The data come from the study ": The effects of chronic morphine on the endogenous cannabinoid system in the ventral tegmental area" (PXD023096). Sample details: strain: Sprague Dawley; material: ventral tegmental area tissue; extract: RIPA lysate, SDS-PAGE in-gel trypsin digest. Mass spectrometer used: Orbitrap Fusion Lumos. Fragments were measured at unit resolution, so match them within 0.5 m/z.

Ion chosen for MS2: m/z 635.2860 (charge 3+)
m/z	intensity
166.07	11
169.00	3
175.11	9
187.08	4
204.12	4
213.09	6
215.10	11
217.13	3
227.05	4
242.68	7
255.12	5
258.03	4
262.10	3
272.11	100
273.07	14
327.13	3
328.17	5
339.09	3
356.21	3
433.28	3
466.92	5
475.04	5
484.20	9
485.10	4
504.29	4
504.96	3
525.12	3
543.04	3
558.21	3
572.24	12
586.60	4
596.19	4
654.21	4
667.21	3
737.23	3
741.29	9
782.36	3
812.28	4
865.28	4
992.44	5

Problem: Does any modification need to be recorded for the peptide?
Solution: Yes. What should be reported: phosphorylation on S6.

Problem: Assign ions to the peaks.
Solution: y_1 (175.11); a_2 (187.08); b_2 (215.10); y_4(2+) (242.68); y_2-17 (255.12); y_2 (272.11); b_3 (328.17); b_9-98(2+) (433.28); y_4 (484.20); b_6-98 (525.12); b_8-98 (737.23); y_7 (741.29); y_8 (812.28)

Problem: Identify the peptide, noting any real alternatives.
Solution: VDLAGS[Phospho]PDQEASGLPDPR
Estimated probability: 0.98